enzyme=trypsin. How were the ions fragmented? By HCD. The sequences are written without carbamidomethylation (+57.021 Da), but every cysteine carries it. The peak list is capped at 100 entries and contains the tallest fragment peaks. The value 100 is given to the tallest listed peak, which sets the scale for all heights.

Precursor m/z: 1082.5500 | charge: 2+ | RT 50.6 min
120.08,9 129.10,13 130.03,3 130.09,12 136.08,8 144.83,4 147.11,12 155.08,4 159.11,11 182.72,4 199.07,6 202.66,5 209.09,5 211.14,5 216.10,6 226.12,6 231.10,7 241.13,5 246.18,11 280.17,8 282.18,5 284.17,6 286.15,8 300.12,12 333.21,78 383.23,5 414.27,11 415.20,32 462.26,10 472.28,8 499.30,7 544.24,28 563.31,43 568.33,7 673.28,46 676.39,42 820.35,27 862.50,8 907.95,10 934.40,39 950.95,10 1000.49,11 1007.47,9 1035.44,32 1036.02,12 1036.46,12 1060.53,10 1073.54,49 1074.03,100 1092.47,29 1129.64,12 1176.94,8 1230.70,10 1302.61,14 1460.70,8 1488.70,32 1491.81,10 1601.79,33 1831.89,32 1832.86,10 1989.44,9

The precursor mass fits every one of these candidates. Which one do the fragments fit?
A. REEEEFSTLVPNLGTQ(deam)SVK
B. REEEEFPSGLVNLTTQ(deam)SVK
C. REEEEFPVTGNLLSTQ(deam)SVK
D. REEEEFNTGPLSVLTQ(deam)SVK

The answer is D. The counts of b and y ions that match are 13 for A, 13 for B, 13 for C and 22 for D.

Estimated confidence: 99%
Ions assigned: 1074.03 [p-NH3++], 333.21 [y3], 1073.54 [p-H2O++], 673.28 [b5], 563.31 [y5], 676.39 [y6], 934.40 [b7], 1601.79 [b14], 1488.70 [b13], 415.20 [b3], 1831.89 [b16], 1035.44 [b8], 1092.47 [b9], 544.24 [b4], 820.35 [b6], 1302.61 [b11], 129.10 [y1-H2O], 1129.64 [y11], 147.11 [y1], 130.09 [y1-NH3], 1000.49 [b18-H2O++], 246.18 [y2], 462.26 [y4], 1491.81 [y14], 1230.70 [y12], 950.95 [b17-H2O++], 120.08 [imm. F], 862.50 [y8], 286.15 [b2], 231.10 [int(TQ(deam))], 216.10 [int(NT)], 211.14 [int(PL)], 155.08 [int(GP)]